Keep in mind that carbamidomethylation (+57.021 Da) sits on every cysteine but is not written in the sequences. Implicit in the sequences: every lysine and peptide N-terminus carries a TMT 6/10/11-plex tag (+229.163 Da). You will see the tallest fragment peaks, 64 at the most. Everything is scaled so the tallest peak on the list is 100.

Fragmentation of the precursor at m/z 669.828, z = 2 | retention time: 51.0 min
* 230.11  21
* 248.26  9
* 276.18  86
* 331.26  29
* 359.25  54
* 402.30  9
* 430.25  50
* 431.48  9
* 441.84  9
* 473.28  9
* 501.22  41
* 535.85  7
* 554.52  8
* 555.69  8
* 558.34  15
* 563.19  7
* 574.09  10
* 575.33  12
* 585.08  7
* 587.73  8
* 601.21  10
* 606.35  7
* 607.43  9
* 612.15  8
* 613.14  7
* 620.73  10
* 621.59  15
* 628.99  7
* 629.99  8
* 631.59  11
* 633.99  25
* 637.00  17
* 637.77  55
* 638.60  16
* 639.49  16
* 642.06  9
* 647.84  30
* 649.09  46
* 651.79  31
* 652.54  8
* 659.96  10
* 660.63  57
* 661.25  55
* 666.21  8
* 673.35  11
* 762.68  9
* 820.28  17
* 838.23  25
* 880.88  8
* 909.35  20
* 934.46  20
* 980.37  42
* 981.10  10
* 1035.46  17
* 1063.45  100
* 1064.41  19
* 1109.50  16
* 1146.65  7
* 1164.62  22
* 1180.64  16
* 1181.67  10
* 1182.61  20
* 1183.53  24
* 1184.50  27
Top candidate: EAAGDFNETR
Match confidence: near certain, 99%
Formula: C53[13C]4H88N15[15N]O21; Theoretical neutral mass: 1337.6414 Da; Share of listed intensity explained: 50%; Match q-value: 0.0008; From protein: DNA-dependent protein kinase catalytic subunit (PAPYR_1873, A0ABQ8UT79); Observed mass: 1337.641 Da
Explained peaks:
276.18 y2
331.26 a1
359.25 b1
402.30 a2
430.25 b2
473.28 a3
501.22 b3
558.34 b4
660.63 prec-18^2+
666.21 y5
673.35 b5
820.28 b6 or y7-18
838.23 y7
909.35 y8
934.46 b7
980.37 y9
1035.46 a8
1063.45 b8
1064.41 b8 13C
1146.65 b9-18
1164.62 b9

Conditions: Source species: Paratrimastix pyriformis. Differential centrifugation fractions (9 pellets plus cytosol); SP3 trypsin digestion; TMT10plex labelling; pooled and high-pH reversed-phase fractionated into 8 fractions; nanoLC on 50 cm EASY-Spray column, Orbitrap Fusion SPS-MS3. Sample conditions: material: cells; tmt channels: differential centrifugation subcellular fractions (LOPIT). The digestion used trypsin. Acquisition: CID on Orbitrap Fusion. Fragment m/z values are accurate only to about 0.5.